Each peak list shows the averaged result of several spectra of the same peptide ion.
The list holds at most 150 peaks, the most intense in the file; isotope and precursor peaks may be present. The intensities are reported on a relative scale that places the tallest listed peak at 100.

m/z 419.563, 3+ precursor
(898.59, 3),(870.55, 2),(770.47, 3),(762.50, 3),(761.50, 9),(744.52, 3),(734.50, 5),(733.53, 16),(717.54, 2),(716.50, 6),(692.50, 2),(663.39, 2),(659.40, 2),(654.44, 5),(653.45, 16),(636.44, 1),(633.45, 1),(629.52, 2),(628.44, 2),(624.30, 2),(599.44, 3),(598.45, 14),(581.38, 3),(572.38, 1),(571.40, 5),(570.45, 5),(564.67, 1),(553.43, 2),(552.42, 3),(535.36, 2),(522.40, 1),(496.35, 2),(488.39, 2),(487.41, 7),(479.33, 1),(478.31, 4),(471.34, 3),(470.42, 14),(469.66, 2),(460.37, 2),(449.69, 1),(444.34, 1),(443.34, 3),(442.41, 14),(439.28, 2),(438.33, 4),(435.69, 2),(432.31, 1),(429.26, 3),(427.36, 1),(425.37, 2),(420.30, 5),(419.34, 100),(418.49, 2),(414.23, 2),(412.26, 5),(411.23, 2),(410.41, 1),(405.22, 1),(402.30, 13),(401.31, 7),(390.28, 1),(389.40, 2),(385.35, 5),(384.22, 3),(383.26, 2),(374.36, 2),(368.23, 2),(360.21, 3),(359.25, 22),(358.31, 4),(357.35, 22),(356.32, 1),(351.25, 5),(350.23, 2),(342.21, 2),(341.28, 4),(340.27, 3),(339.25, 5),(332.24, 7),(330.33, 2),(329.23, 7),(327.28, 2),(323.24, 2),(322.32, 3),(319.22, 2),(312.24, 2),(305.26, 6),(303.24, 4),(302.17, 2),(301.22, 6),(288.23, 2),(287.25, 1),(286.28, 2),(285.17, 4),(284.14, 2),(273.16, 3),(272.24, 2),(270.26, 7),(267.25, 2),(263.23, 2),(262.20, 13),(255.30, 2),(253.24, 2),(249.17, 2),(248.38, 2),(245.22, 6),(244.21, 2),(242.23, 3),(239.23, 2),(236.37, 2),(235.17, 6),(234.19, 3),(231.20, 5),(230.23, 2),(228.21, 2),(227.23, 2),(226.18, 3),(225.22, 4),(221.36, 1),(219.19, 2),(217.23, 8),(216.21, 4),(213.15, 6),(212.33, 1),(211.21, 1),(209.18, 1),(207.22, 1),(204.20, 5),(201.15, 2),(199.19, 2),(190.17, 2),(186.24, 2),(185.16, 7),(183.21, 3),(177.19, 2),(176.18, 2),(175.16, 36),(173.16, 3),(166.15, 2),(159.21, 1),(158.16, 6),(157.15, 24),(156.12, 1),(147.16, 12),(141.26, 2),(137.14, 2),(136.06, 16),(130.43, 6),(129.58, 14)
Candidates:
* RLSIQYHPDK [secure, 99%]
Mods: none
Chemical formula: C56H89N17O16
Cleavages seen: 8 of 9
Order not shown by the fragments: R1-L2
Identified fragments: 147.16 (y(1)), 262.20 (y(2)), 359.25 (y(3)), 496.35 (y(4)), 659.40 (y(5)), 301.22 (y(7)+++), 270.26 (b(2)), 357.35 (b(3)), 470.42 (b(4)), 598.45 (b(5)), 761.50 (b(6)), 898.59 (b(7)), 245.22 (y(2)-NH3), 341.28 (y(3)-H2O), 478.31 (y(4)-H2O), 339.25 (b(3)-H2O), 242.23 (a(2)), 442.41 (a(4) or y(7)-NH3++), 136.06 (imm(Y)), 358.31 (b(3) isotope), 360.21 (y(3) isotope), 471.34 (b(4) isotope), 479.33 (y(4)-H2O isotope), 599.44 (b(5) isotope), 762.50 (b(6) isotope)

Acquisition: Sample species: Zea mays. Fragmented by HCD. Fragment masses are of low resolution, good to about 0.5 m/z.